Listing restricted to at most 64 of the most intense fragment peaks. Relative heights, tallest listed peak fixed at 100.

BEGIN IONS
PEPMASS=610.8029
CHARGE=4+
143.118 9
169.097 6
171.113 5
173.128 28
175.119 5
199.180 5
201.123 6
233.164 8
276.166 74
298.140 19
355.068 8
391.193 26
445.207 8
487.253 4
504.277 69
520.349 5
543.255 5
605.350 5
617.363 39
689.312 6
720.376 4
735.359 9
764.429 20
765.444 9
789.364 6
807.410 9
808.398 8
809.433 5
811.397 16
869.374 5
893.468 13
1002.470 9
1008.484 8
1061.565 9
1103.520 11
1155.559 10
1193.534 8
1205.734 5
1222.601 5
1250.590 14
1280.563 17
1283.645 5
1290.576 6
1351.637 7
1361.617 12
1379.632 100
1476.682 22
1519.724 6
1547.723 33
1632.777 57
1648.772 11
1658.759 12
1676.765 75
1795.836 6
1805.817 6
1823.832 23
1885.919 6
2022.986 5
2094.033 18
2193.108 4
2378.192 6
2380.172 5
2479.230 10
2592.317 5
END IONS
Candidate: VSGQGLHEGHTFEPAEFIIDTR
Confidence: near certain, 99%
Mods: none
Theoretical neutral mass: 2439.1819 Da
Precursor error: +0.2 ppm
Measured neutral mass: 2439.182 Da
Fragment ions:
175.119,y1
276.166,y2
391.193,y3
504.277,y4
617.363,y5
764.429,y6
893.468,y7
1061.565,y9
808.398,b8
1002.470,b10
1103.520,b11
1250.590,b12
1379.632,b13
1476.682,b14
1547.723,b15
1676.765,b16
1823.832,b17
487.253,y4-NH3
169.097,b2-H2O
543.255,b11-H2O++
1361.617,b13-H2O
1658.759,b16-H2O
1805.817,b17-H2O
1222.601,a12
1351.637,a13
1519.724,a15
1648.772,a16
1795.836,a17
143.118,internal GL-CO
171.113,internal GL
298.140,internal EPA
445.207,internal FEPA

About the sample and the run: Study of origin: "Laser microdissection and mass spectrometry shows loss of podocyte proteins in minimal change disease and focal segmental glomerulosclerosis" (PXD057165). Taxon: Homo sapiens. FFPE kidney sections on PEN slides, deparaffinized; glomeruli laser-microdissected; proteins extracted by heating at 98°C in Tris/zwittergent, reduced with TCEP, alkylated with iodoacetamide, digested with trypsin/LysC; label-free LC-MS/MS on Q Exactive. The sample: material: kidney glomeruli (laser-microdissected, FFPE biopsy); clinical group: membranous nephropathy. Protease for the digest: trypsin. The instrument in this experiment was Q Exactive.